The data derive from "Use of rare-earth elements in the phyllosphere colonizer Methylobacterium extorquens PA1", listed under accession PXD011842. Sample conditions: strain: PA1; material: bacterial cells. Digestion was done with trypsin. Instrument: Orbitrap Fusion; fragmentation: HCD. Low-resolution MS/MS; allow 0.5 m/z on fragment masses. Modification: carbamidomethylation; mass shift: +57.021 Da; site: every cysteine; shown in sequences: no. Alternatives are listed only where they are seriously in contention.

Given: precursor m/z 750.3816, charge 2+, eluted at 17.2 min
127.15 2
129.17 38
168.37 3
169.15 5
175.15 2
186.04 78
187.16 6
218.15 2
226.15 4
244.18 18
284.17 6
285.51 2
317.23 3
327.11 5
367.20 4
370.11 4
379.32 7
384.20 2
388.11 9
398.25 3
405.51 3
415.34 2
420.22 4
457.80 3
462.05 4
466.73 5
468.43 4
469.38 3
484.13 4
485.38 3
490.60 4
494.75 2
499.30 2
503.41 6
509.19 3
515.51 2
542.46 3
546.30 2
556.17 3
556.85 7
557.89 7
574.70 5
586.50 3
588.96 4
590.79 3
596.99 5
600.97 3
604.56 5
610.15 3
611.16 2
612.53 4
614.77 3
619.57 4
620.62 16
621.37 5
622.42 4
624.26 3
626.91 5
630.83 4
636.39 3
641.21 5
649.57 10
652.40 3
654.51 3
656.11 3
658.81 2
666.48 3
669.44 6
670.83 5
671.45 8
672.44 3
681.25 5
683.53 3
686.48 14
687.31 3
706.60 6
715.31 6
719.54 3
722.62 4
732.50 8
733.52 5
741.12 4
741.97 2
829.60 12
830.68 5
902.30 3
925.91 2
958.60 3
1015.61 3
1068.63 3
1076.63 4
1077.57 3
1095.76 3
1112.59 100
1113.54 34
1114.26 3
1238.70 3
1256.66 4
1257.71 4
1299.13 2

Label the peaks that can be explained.
m/z 244.18: y2
m/z 503.41: y5
m/z 732.50: y8
m/z 829.60: y9
m/z 958.60: y10
m/z 1015.61: y11
m/z 1112.59: y12
m/z 649.57: y14(2+)
m/z 388.11: b4
m/z 542.46: b6
m/z 671.45: b7
m/z 1068.63: b12
m/z 1256.66: b14
m/z 129.17: y1-H2O
m/z 468.43: b5-NH3
m/z 1238.70: b14-H2O
m/z 175.15: a2
m/z 620.62: y13(2+) or b14-NH3(2+)
m/z 672.44: b7 13C
m/z 830.68: y9 13C
m/z 1113.54: y12 13C
m/z 1257.71: b14 13C

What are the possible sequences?
AMGKPGEPSAAASTPK - 99%

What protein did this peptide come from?
Translation initiation factor 2 (TK0001_5588, A0A2N9AXV3), residues 54 to 69.

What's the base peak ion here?
m/z 1112.59 is y12: the last 12 residues (PGEPSAAASTPK), charge 1+.

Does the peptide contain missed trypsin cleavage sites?
None were missed.

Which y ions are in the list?
y2, y5, y8, y9, y10, y11, y12 and y14.